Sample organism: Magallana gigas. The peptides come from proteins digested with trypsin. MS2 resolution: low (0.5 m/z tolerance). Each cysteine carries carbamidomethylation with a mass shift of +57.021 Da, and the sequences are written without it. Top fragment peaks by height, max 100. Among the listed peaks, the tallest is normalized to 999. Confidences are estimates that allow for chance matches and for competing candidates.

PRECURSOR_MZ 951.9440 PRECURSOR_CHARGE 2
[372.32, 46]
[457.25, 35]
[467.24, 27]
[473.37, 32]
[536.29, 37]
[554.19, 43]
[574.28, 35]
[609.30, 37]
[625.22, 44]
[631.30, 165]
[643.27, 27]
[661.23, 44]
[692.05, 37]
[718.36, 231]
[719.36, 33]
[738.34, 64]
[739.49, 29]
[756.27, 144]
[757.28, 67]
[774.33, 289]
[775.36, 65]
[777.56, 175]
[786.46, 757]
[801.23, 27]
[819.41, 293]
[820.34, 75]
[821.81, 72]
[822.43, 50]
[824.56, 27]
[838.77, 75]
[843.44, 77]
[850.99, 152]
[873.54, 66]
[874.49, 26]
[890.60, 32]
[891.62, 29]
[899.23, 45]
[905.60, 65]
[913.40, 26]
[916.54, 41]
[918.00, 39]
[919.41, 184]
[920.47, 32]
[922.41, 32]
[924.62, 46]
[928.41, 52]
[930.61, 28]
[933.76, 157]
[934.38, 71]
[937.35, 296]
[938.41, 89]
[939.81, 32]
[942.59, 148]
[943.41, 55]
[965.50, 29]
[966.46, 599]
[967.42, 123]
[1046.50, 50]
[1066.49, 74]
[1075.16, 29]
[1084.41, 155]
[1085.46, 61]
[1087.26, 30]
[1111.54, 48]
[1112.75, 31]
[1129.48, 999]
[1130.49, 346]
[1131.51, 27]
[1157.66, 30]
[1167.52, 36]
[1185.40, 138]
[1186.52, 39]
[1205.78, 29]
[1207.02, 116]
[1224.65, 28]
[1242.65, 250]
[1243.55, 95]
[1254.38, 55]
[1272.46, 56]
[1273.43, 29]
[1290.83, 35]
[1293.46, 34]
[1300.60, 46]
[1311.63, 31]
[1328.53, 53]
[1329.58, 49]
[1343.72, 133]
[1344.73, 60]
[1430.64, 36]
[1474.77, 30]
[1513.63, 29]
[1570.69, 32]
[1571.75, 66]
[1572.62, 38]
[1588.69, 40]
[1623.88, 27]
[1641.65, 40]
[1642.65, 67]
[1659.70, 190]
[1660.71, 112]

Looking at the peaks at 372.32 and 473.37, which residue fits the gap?
The gap amounts to 101.05; the matching residue is threonine (T) at residue mass 101.05.

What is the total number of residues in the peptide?
It has 18 residues.

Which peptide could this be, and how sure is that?
#1 SDEPMTLYFTSGTTGAPK	near certain

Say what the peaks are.
y4 372.32 | y5 473.37 | y6 574.28 | y7 631.30 | b6-H2O 643.27 | b6 661.23 | y8 718.36 | y8 iso1 719.36 | b7-H2O 756.27 | b7-H2O iso1 757.28 | b7 774.33 | b7 iso1 775.36 | y15-H2O++ 777.56 | y15++ 786.46 | y9 819.41 | y9 iso1 820.34 | y16++ 850.99 | b8-H2O 919.41 | b8-H2O iso1 920.47 | b8 937.35 | b8 iso1 938.41 | y10 966.46 | y10 iso1 967.42 | b9-H2O 1066.49 | b9 1084.41 | b9 iso1 1085.46 | y11-H2O 1111.54 | y11 1129.48 | y11 iso1 1130.49 | b10-H2O 1167.52 | b10 1185.40 | b10 iso1 1186.52 | y12-H2O 1224.65 | y12 1242.65 | y12 iso1 1243.55 | b11 1272.46 | b11 iso1 1273.43 | b12-H2O 1311.63 | b12 1329.58 | y13 1343.72 | y13 iso1 1344.73 | b13 1430.64 | y14 1474.77 | b14-H2O 1513.63 | b15-H2O 1570.69 | y15 1571.75 | y15 iso1 1572.62 | b15 1588.69 | b16-H2O 1641.65 | b16 1659.70 | b16 iso1 1660.71

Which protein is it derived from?
medium-chain acyl-CoA ligase (A0A8W8JF63), residues 257 to 274 (shared; other genes: 2).